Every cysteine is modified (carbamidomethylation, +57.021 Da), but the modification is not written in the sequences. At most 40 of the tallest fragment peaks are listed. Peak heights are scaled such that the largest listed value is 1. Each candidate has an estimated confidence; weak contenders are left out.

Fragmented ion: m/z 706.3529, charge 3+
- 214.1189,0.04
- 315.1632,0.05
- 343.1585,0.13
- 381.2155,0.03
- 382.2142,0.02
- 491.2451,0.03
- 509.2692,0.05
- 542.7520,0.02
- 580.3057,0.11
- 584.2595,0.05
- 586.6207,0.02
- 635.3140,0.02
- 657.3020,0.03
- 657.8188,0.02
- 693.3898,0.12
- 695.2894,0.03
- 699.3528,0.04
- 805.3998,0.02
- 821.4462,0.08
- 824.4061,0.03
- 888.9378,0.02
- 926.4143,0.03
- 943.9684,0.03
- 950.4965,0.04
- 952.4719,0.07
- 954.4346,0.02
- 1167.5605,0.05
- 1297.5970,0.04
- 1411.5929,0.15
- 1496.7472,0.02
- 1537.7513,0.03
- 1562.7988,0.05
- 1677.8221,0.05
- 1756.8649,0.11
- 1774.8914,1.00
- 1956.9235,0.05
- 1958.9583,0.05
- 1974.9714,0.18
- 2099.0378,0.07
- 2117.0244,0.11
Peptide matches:
1) AAAEPDNKELQEQLAQFSK [confident]
Mods: none | Molecular formula: C91H145N25O33 | Calculated mass: 2116.0437 Da | Error: -3.2 ppm | Matched intensity: 73% | Bond coverage: 12 of 18 | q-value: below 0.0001 | Source protein: Tetratricopeptide repeat protein (Amuc_1443, B2UKZ2) | Organism: Akkermansia muciniphila
What each peak is: 214.1189 (b3), 315.1632 (a4), 343.1585 (b4), 381.2155 (y3), 509.2692 (y4), 580.3057 (y5), 635.3140 (y16+++), 693.3898 (y6), 821.4462 (y7), 926.4143 (b9), 943.9684 (y16-NH3++), 950.4965 (y8), 952.4719 (y16++), 1167.5605 (b11), 1537.7513 (b14), 1562.7988 (y13), 1677.8221 (y14), 1756.8649 (y15-H2O), 1774.8914 (y15), 1974.9714 (y17)

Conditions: Material from Akkermansia muciniphila ATCC BAA-835 was analysed. Recorded for this sample: strain: ATCC BAA-835; treatment: monoculture; medium: BHI base medium; material: cell pellet; time: 24 h. The digestion used trypsin. Acquisition was done on timsTOF Pro.